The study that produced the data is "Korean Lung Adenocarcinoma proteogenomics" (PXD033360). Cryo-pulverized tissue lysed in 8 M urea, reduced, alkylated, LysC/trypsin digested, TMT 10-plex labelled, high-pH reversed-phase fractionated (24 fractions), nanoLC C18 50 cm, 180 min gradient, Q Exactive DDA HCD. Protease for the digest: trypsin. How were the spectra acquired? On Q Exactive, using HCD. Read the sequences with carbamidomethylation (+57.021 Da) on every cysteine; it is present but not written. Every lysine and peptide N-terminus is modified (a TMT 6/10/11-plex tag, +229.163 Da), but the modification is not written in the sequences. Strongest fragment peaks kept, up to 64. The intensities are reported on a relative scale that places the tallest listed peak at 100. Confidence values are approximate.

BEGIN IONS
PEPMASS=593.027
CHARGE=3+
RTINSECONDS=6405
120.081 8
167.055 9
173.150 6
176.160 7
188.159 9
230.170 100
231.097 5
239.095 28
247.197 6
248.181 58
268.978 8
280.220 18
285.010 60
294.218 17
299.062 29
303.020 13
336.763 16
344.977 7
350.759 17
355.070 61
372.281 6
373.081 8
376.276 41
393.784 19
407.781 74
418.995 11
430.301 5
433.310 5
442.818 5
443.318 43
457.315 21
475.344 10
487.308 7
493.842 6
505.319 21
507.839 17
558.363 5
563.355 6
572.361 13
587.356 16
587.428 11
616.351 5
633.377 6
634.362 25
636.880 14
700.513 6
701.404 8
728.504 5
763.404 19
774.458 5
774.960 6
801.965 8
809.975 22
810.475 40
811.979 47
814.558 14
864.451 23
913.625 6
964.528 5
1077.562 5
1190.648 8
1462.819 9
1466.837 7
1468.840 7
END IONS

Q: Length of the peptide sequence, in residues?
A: It contains 9 residues.

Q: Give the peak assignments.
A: 376.276: y1 +K | 505.319: y2 +E | 634.362: y3 +Q[Deamidated] | 763.404: y4 +E | 864.451: y5 +T | 1077.562: y7 +NV | 1190.648: y8 +L | 587.428: b1 +K | 294.218: b1++ | 700.513: b2 +L | 350.759: b2++ | 814.558: b3 +N | 407.781: b3++ | 913.625: b4 +V | 457.315: b4++ | 507.839: b5++ +T | 572.361: b6++ +E | 636.880: b7++ +Q[Deamidated] | 701.404: b8++ +E | 487.308: y2-H2O | 616.351: y3-H2O | 563.355: b6-H2O++ | 587.356: precursor-NH3+++ | 230.170: cleaved tag

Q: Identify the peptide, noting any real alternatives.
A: KLNVTEQ[Deamidated]EK (very strong)

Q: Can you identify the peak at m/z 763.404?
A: m/z 763.404 corresponds to y4, i.e. the last 4 residues (EQEK), charge 1+.

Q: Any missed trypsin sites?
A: Uncut after K1; total 1.